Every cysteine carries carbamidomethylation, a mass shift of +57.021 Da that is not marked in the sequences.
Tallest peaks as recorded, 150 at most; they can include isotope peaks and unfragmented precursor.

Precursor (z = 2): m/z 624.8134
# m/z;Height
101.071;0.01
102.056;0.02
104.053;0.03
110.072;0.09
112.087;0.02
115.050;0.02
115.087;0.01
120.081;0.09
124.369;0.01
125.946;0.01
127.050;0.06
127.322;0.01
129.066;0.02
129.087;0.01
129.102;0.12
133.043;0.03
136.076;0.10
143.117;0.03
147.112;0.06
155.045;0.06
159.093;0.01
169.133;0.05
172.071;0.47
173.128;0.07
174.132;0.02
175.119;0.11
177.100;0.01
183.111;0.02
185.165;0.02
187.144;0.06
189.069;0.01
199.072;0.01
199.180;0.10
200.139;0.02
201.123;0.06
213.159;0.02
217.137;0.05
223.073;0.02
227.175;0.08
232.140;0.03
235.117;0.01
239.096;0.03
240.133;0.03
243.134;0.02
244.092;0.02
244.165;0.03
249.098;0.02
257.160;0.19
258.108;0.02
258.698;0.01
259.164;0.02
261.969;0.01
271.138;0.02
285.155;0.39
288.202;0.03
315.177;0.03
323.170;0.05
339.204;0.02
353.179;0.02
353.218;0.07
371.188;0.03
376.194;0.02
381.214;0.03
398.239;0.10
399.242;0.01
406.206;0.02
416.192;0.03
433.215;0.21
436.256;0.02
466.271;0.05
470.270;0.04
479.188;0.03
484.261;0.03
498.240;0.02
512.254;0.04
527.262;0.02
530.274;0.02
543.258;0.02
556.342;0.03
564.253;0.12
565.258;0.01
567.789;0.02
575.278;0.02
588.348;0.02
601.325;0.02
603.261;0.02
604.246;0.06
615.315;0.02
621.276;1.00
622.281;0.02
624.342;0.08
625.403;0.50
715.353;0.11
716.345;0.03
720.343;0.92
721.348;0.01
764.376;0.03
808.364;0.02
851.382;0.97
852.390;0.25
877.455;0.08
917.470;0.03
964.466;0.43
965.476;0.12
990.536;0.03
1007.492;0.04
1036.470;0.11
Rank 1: GNILMVGMGGSGR
Assignment confidence: 99%
Modified residues: none
Elemental formula: C50H89N17O16S2
Monoisotopic mass: 1247.6115 Da
Matched intensity: 65%
Cleavages seen: 10 of 12
Source protein: Dynein, axonemal, heavy chain 3, isoform D (Dnah3, Q9VZ77)
Taxon: Drosophila melanogaster
Identified fragments: [(621.276, "y7"), (851.382, "y9"), (720.343, "y8"), (172.071, "b2"), (964.466, "y10"), (285.155, "b3"), (852.390, "y9 13C"), (433.215, "y5"), (257.160, "a3"), (965.476, "y10 13C"), (564.253, "y6"), (175.119, "y1"), (199.180, "internal IL-CO"), (398.239, "b4"), (227.175, "internal IL"), (604.246, "y7-NH3"), (155.045, "b2-NH3"), (512.254, "b5-NH3"), (104.053, "imm. M"), (381.214, "b4-NH3"), (416.192, "y5-NH3"), (232.140, "y2"), (530.274, "y11-H2O^2+"), (376.194, "y4"), (622.281, "y7 13C"), (603.261, "y7-H2O"), (112.087, "imm. R-NH3"), (115.050, "internal GG"), (189.069, "internal GM"), (399.242, "b4 13C"), (565.258, "y6 13C"), (721.348, "y8 13C")]

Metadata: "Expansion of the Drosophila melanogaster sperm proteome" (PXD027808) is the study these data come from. Sample: Drosophila melanogaster. Experimental condition: strain: w1118; material: sperm from seminal vesicles; time: 7 days old; medium: cornmeal medium. The digest was prepared with trypsin. What were the spectra measured on? Q Exactive.